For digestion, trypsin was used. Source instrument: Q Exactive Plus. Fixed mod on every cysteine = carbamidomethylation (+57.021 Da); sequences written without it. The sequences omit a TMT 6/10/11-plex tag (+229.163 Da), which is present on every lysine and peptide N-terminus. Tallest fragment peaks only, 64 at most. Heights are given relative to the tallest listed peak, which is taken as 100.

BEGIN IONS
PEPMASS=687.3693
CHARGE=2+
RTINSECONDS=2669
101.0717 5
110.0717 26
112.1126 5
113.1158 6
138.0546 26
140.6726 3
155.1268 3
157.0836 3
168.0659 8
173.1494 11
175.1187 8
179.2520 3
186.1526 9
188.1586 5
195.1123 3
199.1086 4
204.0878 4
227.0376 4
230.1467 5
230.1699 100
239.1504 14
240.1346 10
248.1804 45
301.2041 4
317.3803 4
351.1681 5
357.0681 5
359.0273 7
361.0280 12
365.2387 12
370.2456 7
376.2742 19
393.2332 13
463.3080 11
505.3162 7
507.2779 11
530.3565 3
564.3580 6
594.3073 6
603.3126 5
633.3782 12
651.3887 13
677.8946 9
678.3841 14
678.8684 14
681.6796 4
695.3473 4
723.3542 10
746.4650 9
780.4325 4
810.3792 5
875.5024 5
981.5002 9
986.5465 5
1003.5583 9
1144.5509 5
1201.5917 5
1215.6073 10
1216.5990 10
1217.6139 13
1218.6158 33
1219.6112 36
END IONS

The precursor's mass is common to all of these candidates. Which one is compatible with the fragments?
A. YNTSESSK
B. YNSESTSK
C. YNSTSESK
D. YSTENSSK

Option B.

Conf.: 99%
Assigned peaks:
* 376.2742 = y(1)
* 463.3080 = y(2)
* 564.3580 = y(3)
* 651.3887 = y(4)
* 780.4325 = y(5)
* 981.5002 = y(7)
* 393.2332 = b(1)
* 507.2779 = b(2)
* 594.3073 = b(3)
* 723.3542 = b(4)
* 810.3792 = b(5)
* 633.3782 = y(4)-H2O
* 365.2387 = a(1)
* 678.8684 = parent-NH3^2
* 230.1699 = whole tag